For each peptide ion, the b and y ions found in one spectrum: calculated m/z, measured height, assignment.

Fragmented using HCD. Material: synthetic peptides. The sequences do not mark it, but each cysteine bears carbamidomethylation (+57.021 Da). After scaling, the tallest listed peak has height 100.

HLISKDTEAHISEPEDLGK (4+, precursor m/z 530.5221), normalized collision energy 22
- 329.674 (67) [y_6++];
- 444.902 (33) [b_12+++];
- 487.916 (67) [b_13+++];
- 566.791 (100) [b_10++];
- 601.623 (67) [b_16+++];
- 658.341 (100) [y_6];
- 731.370 (33) [b_13++];
- 874.415 (67) [y_8]

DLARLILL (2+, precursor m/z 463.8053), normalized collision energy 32
- 132.102 (37) [y_1];
- 228.632 (2) [b_4++];
- 229.118 (8) [b_2];
- 245.186 (24) [y_2];
- 285.174 (7) [b_5++];
- 456.257 (21) [b_4];
- 569.341 (53) [b_5];
- 627.455 (4) [y_5];
- 682.425 (100) [b_6];
- 698.492 (41) [y_6];
- 795.509 (44) [b_7]

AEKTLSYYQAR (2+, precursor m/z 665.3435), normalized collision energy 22
- 175.119 (6) [y_1];
- 201.087 (7) [b_2];
- 246.156 (5) [y_2];
- 329.182 (24) [b_3];
- 374.215 (6) [y_3];
- 430.230 (25) [b_4];
- 537.278 (18) [y_4];
- 543.314 (29) [b_5];
- 565.304 (100) [y_9++];
- 629.825 (10) [y_10++];
- 630.346 (16) [b_6];
- 700.341 (25) [y_5];
- 787.373 (69) [y_6];
- 793.409 (6) [b_7];
- 900.457 (41) [y_7];
- 956.472 (3) [b_8];
- 1001.505 (67) [y_8];
- 1084.531 (2) [b_9];
- 1129.600 (6) [y_9];
- 1155.568 (3) [b_10]

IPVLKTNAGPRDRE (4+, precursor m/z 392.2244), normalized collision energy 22
- 211.144 (1) [b_2];
- 381.867 (1) [y_10+++];
- 419.562 (6) [y_11+++];
- 452.585 (16) [y_12+++];
- 484.935 (100) [y_13+++];
- 508.249 (4) [y_9++];
- 572.297 (5) [y_10++];
- 628.839 (10) [y_11++];
- 678.373 (2) [y_12++]

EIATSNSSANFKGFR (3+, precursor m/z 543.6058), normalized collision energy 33
- 175.119 (13) [y_1];
- 243.134 (25) [b_2];
- 314.171 (3) [b_3];
- 322.187 (4) [y_2];
- 327.690 (3) [y_5++];
- 379.209 (50) [y_3];
- 384.711 (7) [y_6++];
- 420.230 (10) [y_7++];
- 463.746 (22) [y_8++];
- 507.262 (39) [y_9++];
- 564.283 (52) [y_10++];
- 607.799 (100) [y_11++];
- 654.372 (17) [y_5];
- 658.323 (46) [y_12++];
- 693.842 (46) [y_13++];
- 768.415 (26) [y_6];
- 839.452 (26) [y_7];
- 926.484 (32) [y_8];
- 1013.516 (26) [y_9];
- 1127.559 (9) [y_10];
- 1214.591 (9) [y_11]

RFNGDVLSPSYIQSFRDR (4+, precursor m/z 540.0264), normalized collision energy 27
- 175.119 (5) [y_1];
- 295.638 (1) [b_5++];
- 345.172 (1) [b_6++];
- 401.714 (3) [b_7++];
- 423.551 (29) [y_10+++];
- 445.230 (6) [b_8++];
- 452.562 (8) [y_11+++];
- 461.249 (2) [y_7++];
- 475.241 (1) [b_4];
- 542.780 (6) [y_8++];
- 586.296 (20) [y_9++];
- 590.268 (39) [b_5];
- 634.823 (100) [y_10++];
- 678.339 (71) [y_11++];
- 689.337 (57) [b_6];
- 734.881 (22) [y_12++];
- 784.415 (2) [y_13++];
- 802.421 (18) [b_7];
- 889.453 (8) [b_8]

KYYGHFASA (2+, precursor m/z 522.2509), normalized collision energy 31
- 177.087 (71) [y_2];
- 248.124 (15) [y_3];
- 292.166 (14) [b_2];
- 325.158 (44) [b_5++];
- 395.193 (7) [y_4];
- 398.692 (89) [b_6++];
- 434.211 (100) [b_7++];
- 455.229 (17) [b_3];
- 477.727 (57) [b_8++];
- 512.250 (6) [b_4];
- 532.251 (14) [y_5];
- 589.273 (21) [y_6];
- 649.309 (94) [b_5];
- 752.336 (49) [y_7];
- 796.378 (24) [b_6];
- 867.415 (24) [b_7];
- 915.400 (50) [y_8]

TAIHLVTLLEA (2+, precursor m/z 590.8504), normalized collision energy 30
- 219.098 (26) [y_2];
- 332.182 (11) [y_3];
- 423.235 (14) [b_4];
- 425.263 (11) [b_8++];
- 481.805 (4) [b_9++];
- 536.319 (33) [b_5];
- 635.388 (50) [b_6];
- 736.435 (53) [b_7];
- 849.519 (100) [b_8];
- 962.603 (51) [b_9]

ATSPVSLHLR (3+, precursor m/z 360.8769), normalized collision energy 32
- 173.092 (11) [b_2];
- 175.119 (19) [y_1];
- 213.135 (7) [y_3++];
- 269.677 (3) [y_4++];
- 288.203 (14) [y_2];
- 313.193 (10) [y_5++];
- 362.727 (7) [y_6++];
- 411.253 (14) [y_7++];
- 425.262 (23) [y_3];
- 454.769 (2) [y_8++];
- 538.346 (16) [y_4];
- 625.378 (100) [y_5];
- 724.446 (41) [y_6];
- 821.499 (10) [y_7]